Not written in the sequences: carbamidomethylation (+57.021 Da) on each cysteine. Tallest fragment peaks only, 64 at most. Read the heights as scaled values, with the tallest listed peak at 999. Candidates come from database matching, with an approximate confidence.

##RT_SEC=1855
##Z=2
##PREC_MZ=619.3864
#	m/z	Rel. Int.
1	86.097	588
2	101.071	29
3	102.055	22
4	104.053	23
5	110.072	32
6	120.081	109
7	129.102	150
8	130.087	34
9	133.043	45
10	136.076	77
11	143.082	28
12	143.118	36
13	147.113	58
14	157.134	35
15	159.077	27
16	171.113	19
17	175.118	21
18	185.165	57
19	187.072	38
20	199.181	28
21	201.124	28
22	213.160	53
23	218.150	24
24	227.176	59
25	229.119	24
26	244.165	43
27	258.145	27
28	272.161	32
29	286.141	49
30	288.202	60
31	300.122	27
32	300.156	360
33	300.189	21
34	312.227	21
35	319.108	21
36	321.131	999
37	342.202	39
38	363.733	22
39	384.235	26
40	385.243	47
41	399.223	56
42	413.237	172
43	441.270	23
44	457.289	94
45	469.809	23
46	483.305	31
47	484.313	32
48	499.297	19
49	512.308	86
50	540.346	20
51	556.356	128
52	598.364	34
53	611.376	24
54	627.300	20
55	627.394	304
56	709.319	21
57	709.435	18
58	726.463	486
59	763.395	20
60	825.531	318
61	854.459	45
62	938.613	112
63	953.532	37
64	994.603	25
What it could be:
1. ADILVVAVGRPK (confidence 99%)
PTMs: none
Elemental formula: C56H100N16O15
Share of listed intensity explained: 65%
Bond coverage: 9 of 11
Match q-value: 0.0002
Source protein: Bifunctional protein FolD (folD, B0MJ49)
Taxon: Anaerostipes caccae
Neutral mass: 1236.758 Da
Assignments: 86.097 L/I immonium, 129.102 y1-H2O, 130.087 y1-NH3, 143.118 internal-VA-CO, 147.113 y1, 159.077 a2, 171.113 internal-VA, 185.165 internal-LV-CO, 187.072 b2, 199.181 internal-IL-CO, 201.124 internal-DI-CO, 213.160 internal-LV, 227.176 internal-IL, 229.119 internal-DI, 244.165 y2, 272.161 a3, 300.156 b3, 312.227 internal-LVV, 342.202 internal-DIL, 363.733 y7++, 384.235 internal-AVGR, 385.243 a4, 413.237 b4, 441.270 internal-DILV, 457.289 y4, 469.809 y9++, 484.313 a5, 512.308 b5, 556.356 y5, 611.376 b6, 627.394 y6, 709.435 y7-NH3, 726.463 y7, 825.531 y8, 938.613 y9, 994.603 b10

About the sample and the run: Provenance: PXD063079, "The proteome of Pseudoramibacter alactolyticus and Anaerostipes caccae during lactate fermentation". The study covers Anaerostipes caccae and Pseudoramibacter alactolyticus. The sample: material: cells; time: mid-exponential phase. Digest: trypsin. Precursors were fragmented using HCD; instrument: Q Exactive.